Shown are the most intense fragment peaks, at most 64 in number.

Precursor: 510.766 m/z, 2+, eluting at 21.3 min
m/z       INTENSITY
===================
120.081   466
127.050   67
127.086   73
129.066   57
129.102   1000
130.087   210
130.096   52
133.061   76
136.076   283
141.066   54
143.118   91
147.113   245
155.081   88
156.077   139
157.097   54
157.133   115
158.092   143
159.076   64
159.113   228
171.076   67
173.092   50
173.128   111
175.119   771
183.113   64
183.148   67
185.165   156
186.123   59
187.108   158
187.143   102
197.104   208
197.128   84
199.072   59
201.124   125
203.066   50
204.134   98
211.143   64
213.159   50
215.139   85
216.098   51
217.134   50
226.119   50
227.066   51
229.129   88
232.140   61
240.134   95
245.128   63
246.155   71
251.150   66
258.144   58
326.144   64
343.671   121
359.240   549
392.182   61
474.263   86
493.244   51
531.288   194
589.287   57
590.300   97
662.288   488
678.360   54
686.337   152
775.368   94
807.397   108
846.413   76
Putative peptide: GREFGN[+0.9840]LAR (0.99)
PTMs: deamidation on N6
Chemical formula: C43H69N15O14
Calculated monoisotopic mass: 1019.5148 Da
Backbone bonds with an ion: 7 of 8
Protein: Cytochrome b-c1 complex subunit 8 (Uqcrq, Q9CQ69)
Protein positions: 2-10
Taxon: Mus musculus
Ion assignments: 175.119 -> y1, 359.240 -> y3, 662.288 -> b6, 120.081 -> imm. F, 197.104 -> b2-NH3, 531.288 -> y5, 158.092 -> y1-NH3, 807.397 -> y7, 775.368 -> b7, 229.129 -> y2-NH3, 474.263 -> y4, 846.413 -> b8, 246.155 -> y2, 326.144 -> b3-NH3, 678.360 -> y6

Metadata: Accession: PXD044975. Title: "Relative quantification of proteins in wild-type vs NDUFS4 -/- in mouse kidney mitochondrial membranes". Species of origin: Mus musculus. Experimental condition: material: kidney mitochondrial membranes; genotype: Ndufs4 knockout (-/-); health: Leigh syndrome model; time: age 4-5 weeks. Digestion: trypsin. Precursors were fragmented using HCD; instrument: Q Exactive HF.